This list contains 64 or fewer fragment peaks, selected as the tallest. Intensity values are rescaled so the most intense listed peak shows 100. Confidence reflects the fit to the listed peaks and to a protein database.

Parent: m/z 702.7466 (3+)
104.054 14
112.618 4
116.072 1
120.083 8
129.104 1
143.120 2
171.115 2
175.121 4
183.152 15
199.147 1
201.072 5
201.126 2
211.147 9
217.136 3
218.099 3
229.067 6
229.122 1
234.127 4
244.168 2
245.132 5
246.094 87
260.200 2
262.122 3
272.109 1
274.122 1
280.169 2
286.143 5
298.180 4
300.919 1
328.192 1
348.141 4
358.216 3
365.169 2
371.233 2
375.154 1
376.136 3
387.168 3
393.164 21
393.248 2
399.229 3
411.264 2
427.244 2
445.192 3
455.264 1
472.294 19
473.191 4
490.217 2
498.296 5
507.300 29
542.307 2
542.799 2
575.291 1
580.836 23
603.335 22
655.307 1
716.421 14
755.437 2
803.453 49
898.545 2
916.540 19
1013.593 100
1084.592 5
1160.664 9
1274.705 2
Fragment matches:
* 260.200 = y2
* 1084.592 = y10
* 542.799 = y10^2
* 755.437 = y15^2
* 171.115 = b2
* 286.143 = b3
* 399.229 = b4
* 498.296 = b5
* 129.104 = y1-18
* 143.120 = a2
* 371.233 = a4
* 120.083 = Imm-F
Proposed peptide: VADIVVVGVGIPHFISGADLK
Probability correct: 0.90
Formula: C98H160N24O27
Neutral mass: 2105.218 Da
Stretches of unproven order: V1-A2, V7-I11, P12-D19, L20-K21
Probably co-isolated: MNFPISIMPTVR, charge 2, m/z 703.38; its peaks: y1 175.121, b2 246.094, b3 393.164, y4 472.294, b4 490.217, y5 603.335, y6 716.421, y7 803.453, y8 916.540, y9 1013.593, y10 1160.664, y11 1274.705

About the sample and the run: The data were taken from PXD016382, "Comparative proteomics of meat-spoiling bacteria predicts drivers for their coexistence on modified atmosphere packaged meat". Conditions of this sample: material: bacterial cells; medium: meat simulation medium; time: exponential growth phase. Protease used: trypsin. Tandem mass spectra were obtained on Q Exactive HF-X by means of HCD fragmentation.